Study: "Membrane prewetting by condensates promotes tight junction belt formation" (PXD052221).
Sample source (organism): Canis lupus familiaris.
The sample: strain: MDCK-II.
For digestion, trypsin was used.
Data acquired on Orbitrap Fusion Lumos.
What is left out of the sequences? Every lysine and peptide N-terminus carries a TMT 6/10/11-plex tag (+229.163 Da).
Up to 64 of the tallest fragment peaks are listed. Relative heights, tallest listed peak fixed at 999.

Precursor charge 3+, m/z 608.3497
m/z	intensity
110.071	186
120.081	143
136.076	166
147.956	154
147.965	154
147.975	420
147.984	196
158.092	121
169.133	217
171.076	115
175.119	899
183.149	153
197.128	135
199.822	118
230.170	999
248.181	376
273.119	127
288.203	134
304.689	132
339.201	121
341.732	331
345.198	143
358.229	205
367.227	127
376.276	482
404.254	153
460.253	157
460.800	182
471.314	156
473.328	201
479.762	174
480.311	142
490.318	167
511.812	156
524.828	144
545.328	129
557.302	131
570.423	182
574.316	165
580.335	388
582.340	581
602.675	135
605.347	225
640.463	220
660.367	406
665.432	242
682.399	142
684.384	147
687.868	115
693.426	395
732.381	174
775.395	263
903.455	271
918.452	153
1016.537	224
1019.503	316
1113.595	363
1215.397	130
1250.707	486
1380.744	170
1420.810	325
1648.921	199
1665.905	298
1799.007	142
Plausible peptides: {"GRPGLPLQDSLGLDR": "99%"}
Modified residues: only the fixed ones | Formula: C76[13C]4H136N23[15N]O24 | Calculated mass: 1822.0264 Da | Residues the ladder does not order: G1-R2, P3-L5, L13-D14
Annotated peaks:
| m/z | ion |
|---|---|
| 175.119 | y1 |
| 460.253 | y4 |
| 660.367 | y6 |
| 775.395 | y7 |
| 903.455 | y8 |
| 1016.537 | y9 |
| 1113.595 | y10 |
| 557.302 | y10++ |
| 1380.744 | y13 |
| 404.254 | b6++ |
| 460.800 | b7++ |
| 524.828 | b8++ |
| 582.340 | b9++ |
| 1250.707 | b10 |
| 682.399 | b11++ |
| 1420.810 | b12 |
| 1648.921 | b14 |
| 158.092 | y1-NH3 |
| 273.119 | y2-NH3 |
| 580.335 | b4-NH3 |
| 693.426 | b5-NH3 |
| 602.675 | p-NH3+++ |
| 339.201 | int PLQ |
| 230.170 | intact tag |